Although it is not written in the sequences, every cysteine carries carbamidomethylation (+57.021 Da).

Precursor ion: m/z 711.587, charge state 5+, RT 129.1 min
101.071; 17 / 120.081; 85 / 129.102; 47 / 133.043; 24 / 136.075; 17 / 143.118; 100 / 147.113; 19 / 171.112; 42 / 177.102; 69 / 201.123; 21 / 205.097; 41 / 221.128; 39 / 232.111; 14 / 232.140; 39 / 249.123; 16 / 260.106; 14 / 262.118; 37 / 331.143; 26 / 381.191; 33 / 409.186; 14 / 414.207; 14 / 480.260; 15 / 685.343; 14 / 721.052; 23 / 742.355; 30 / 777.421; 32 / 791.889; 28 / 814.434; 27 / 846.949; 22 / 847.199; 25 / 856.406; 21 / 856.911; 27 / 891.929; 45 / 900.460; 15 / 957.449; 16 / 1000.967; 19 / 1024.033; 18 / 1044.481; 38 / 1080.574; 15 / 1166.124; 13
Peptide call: AVCVLKGDGPVQGIINFEQKESNGPVKVWGSIK (60%); or other (40%)
Precursor neutral mass: 3552.899 Da
Marked peaks: 101.071 [immonium Q], 120.081 [immonium F], 129.102 [y1-H2O], 133.043 [immonium C(cam)], 143.118 [a2], 147.113 [y1], 171.112 [b2], 331.143 [b3], 777.421 [y21+++], 900.460 [b9], 1024.033 [y18++], 1080.574 [y19++]

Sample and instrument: The sample analysed here came from Homo sapiens. Protease for the digest: trypsin. Fragmentation by HCD.